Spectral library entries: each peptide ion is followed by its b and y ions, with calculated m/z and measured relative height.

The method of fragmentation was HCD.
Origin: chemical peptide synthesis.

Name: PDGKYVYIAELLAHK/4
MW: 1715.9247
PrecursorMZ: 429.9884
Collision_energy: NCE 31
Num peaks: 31
142.589 1 y2^2+
147.113 15 y1
178.108 4 y3^2+
213.087 12 b2
234.650 16 y4^2+
270.108 5 b3
281.137 4 b5^2+
284.172 63 y2
291.192 12 y5^2+
330.671 6 b6^2+
355.209 100 y3
355.713 2 y6^2+
391.232 11 y7^2+
398.203 59 b4
412.203 17 b7^2+
468.293 99 y4
468.745 19 b8^2+
504.263 18 b9^2+
529.306 7 y9^2+
540.631 3 y14^3+
561.267 15 b5
568.785 17 b10^2+
581.377 40 y5
625.327 2 b11^2+
660.335 17 b6
710.420 20 y6
781.457 40 y7
823.398 23 b7
936.483 10 b8
1007.520 9 b9
1136.562 11 b10

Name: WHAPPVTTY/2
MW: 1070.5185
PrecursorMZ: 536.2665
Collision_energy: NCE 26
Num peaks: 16
182.081 68 y1
283.129 100 y2
295.148 12 b5^2+
324.146 25 b2
344.682 4 b6^2+
384.177 17 y3
395.183 29 b3
445.730 7 b8^2+
492.235 2 b4
580.298 3 y5
589.288 3 b5
677.350 5 y6
688.357 61 b6
748.388 1 y7
789.404 59 b7
890.452 31 b8

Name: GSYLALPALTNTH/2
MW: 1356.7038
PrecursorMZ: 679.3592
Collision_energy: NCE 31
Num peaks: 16
156.077 19 y1
257.124 4 y2
308.124 4 b3
371.167 7 y3
377.198 5 y7^2+
421.208 6 b4
433.740 1 y8^2+
472.215 11 y4
492.245 19 b5
585.299 7 y5
605.329 5 b6
656.336 5 y6
753.389 100 y7
773.419 8 b8
866.473 22 y8
1202.642 2 b12

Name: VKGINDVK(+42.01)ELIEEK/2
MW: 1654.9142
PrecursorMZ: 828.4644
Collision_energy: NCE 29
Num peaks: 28
147.113 19 y1
228.171 42 b2
276.155 38 y2
285.192 11 b3
398.276 10 b4
405.198 36 y3
512.319 9 b5
513.285 7 b9^2+
518.282 24 y4
569.827 5 b10^2+
627.346 20 b6
631.366 26 y5
726.414 12 b7
755.412 2 b13^2+
760.409 24 y6
778.930 93 y13^2+
896.520 8 b8
930.514 38 y7
1025.563 18 b9
1029.583 26 y8
1138.647 25 b10
1144.610 22 y9
1251.731 23 b11
1258.652 74 y10
1371.737 13 y11
1380.773 16 b12
1428.758 100 y12
1509.816 9 b13

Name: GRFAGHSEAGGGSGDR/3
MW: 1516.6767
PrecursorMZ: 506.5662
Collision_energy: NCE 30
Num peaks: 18
175.119 27 y1
313.662 57 b6^2+
347.167 5 y3
357.178 64 b7^2+
421.699 84 b8^2+
434.199 5 y4
457.217 47 b9^2+
485.728 20 b10^2+
489.257 18 b5
491.221 19 y5
514.239 8 b11^2+
548.242 26 y6
605.264 100 y7
626.316 34 b6
672.290 6 b15^2+
676.301 90 y8
805.344 28 y9
892.375 30 y10

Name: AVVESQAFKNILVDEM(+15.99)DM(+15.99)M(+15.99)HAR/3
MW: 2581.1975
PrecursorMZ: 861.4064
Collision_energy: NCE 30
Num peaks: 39
171.113 100 b2
175.119 34 y1
246.156 25 y2
270.181 48 b3
339.147 10 y5^2+
383.215 19 y3
399.224 18 b4
470.178 7 y7^2+
480.761 7 b9^2+
530.250 6 y4
534.699 23 y8^2+
537.783 31 b10^2+
592.212 23 y9^2+
594.325 24 b11^2+
614.314 6 b6
641.747 17 y10^2+
650.867 10 b12^2+
677.286 9 y5
685.352 21 b7
698.289 6 y11^2+
792.313 20 y6
811.852 6 y13^2+
832.420 18 b8
875.900 10 y14^2+
949.434 9 y15^2+
953.467 28 b17^2+
960.515 25 b9
984.952 28 y16^2+
1048.982 10 y17^2+
1068.391 8 y8
1074.558 47 b10
1092.498 33 y18^2+
1157.019 30 y19^2+
1183.418 52 y9
1187.642 42 b11
1206.553 23 y20^2+
1282.486 29 y10
1300.726 25 b12
1395.570 8 y11

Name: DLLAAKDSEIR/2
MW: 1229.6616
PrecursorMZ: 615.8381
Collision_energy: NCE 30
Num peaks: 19
175.119 14 y1
229.118 92 b2
288.203 56 y2
342.202 69 b3
374.203 8 y6^2+
409.722 14 y7^2+
413.239 33 b4
445.241 61 y8^2+
484.277 11 b5
501.783 100 y9^2+
504.278 28 y4
558.325 31 y10^2+
619.305 50 y5
727.398 8 b7
747.400 53 y6
818.437 78 y7
889.474 92 y8
943.473 8 b9
1002.558 22 y9

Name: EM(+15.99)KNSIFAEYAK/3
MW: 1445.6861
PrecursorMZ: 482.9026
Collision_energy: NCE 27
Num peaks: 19
147.113 8 y1
218.150 11 y2
277.085 3 b2
291.150 5 y5^2+
360.173 2 b6^2+
364.684 27 y6^2+
381.213 24 y3
421.226 1 y7^2+
433.707 1 b7^2+
510.256 37 y4
519.223 3 b4
581.293 100 y5
585.811 3 y10^2+
606.255 3 b5
659.329 1 y11^2+
719.339 6 b6
728.361 94 y6
841.445 6 y7
928.477 2 y8

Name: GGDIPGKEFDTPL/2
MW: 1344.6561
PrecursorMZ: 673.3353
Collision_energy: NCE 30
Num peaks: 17
229.155 100 y2
230.077 2 b3
330.202 6 y3
343.161 20 b4
440.214 1 b5
497.235 1 b6
502.258 5 y9^2+
508.738 1 b10^2+
559.262 4 b11^2+
607.788 3 b12^2+
625.330 2 b7
754.373 2 b8
901.441 3 b9
906.457 2 y8
1003.509 17 y9
1016.468 7 b10
1117.516 28 b11